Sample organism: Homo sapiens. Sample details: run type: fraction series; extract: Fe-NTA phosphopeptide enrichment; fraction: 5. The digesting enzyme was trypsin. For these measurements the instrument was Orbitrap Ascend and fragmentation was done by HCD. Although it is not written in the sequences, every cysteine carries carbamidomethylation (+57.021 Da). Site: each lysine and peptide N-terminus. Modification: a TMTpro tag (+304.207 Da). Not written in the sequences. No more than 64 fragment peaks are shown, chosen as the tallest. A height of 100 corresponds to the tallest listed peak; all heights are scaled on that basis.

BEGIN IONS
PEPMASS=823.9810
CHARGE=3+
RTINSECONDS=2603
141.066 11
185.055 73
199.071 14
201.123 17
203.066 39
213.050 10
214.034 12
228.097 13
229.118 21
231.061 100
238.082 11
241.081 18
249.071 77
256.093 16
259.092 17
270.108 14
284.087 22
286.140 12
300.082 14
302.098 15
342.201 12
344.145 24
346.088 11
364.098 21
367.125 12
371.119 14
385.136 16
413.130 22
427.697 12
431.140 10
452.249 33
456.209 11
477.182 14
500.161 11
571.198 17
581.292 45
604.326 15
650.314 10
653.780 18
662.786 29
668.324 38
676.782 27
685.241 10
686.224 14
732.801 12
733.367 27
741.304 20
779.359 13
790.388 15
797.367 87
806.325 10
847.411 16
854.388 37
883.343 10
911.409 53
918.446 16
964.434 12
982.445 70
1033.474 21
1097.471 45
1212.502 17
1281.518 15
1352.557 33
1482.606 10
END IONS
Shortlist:
#1 M(ox)ESEGGADDS(ph)AEEGDLLDDD (prob. 0.99)
Mass error: -0.4 ppm
Matched intensity: 65%
Backbone bonds with an ion: 12 of 19
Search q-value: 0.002
Taxon: Homo sapiens
Observed mass: 2468.921 Da
Peptide ends: one end was not made by the enzyme
Stretches of unproven order: S10-L16
Identified fragments:
- 249.071: y2 +DD
- 364.098: y3 +D
- 477.182: y4 +L
- 452.249: b1 +M(ox)
- 581.292: b2 +E
- 668.324: b3 +S
- 797.367: b4 +E
- 854.388: b5 +G
- 911.409: b6 +G
- 982.445: b7 +A
- 1097.471: b8 +D
- 1212.502: b9 +D
- 231.061: y2-18
- 346.088: y3-18
- 604.326: b3-64
- 650.314: b3-18
- 733.367: b4-64
- 779.359: b4-18
- 790.388: b5-64
- 847.411: b6-64
- 918.446: b7-64
- 964.434: b7-18
- 1033.474: b8-64
- 1281.518: b10-98
- 1352.557: b11-98
- 201.123: internal DL-28
- 229.118: internal DL
- 241.081: internal EE-18
- 259.092: internal EE
- 286.140: internal GDL
- 302.098: internal ADD
- 342.201: internal DLL
- 344.145: internal LDD
- 431.140: internal EEGD